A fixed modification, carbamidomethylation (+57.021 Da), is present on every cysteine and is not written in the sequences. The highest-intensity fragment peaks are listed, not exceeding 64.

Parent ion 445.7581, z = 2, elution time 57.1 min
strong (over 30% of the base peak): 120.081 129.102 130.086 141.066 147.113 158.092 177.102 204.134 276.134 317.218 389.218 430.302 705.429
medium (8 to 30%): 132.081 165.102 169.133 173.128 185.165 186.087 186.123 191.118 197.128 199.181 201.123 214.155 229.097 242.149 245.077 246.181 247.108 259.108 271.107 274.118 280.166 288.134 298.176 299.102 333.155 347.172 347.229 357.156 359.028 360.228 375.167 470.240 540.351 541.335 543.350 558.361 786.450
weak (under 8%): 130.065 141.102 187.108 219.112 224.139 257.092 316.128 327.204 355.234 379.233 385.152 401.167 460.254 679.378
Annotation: y1 147.113, y2 204.134, y3 317.218, y4 430.302, y5 558.361, y6 705.429, b2 186.087, b3 333.155, y1-H2O 129.102, y1-NH3 130.086, y2-H2O 186.123, y2-NH3 187.108, y5-NH3 541.335, b3-NH3 316.128, a2 158.092, int AF-CO 191.118, int QL-CO 214.155, int AF 219.112, int QL 242.149, int FQ 276.134, int AFQ 347.172, int QLI 355.234, int FQL 389.218, int AFQL 460.254, immonium F 120.081
Suggested sequence: NAFQLIGK
Posterior probability: 0.99
Mods: none
Chemical formula: C41H67N11O11
Precursor mass error: -0.6 ppm
Matched intensity: 62%
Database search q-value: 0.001
Order not fixed by the main ion series: N1-A2

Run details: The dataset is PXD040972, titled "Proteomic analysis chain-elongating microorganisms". Sample details: organism: Clostridium kluyveri-dominated enrichment culture; material: cell pellet; medium: mineral medium. The peptides come from proteins digested with trypsin. The measurements used Q Exactive as the mass spectrometer and HCD for fragmentation.